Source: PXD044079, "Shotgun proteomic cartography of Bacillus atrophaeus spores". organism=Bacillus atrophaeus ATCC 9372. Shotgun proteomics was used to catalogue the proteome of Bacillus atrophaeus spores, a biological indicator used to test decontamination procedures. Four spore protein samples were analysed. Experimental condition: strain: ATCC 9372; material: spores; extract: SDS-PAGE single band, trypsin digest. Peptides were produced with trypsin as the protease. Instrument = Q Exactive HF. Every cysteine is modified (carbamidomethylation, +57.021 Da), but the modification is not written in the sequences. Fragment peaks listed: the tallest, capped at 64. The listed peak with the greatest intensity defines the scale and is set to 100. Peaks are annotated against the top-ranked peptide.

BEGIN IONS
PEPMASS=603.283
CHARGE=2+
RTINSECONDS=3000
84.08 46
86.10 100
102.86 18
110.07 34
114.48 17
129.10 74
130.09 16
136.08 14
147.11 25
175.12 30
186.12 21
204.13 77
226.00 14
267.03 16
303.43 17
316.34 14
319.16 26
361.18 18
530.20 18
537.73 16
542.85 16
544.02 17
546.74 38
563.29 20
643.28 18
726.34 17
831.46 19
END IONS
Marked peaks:
147.11	y1 +K
204.13	y2 +G
319.16	y3 +D
563.29	y5 +ML
726.34	y6 +Y
546.74	y10²⁺
643.28	b6
129.10	y1-H2O
130.09	y1-NH3
186.12	y2-H2O
537.73	y10-H2O²⁺
84.08	Imm-K-NH3
86.10	Imm-L/I
110.07	Imm-H
136.08	Imm-Y
Top candidate: LGDGHYMLDGK (confident)
Modifications: none
Matched intensity: 72%
Bond coverage: 6 of 10
Taxon: Bacillus atrophaeus
Residues whose order the peaks leave open: G2-H5, M7-L8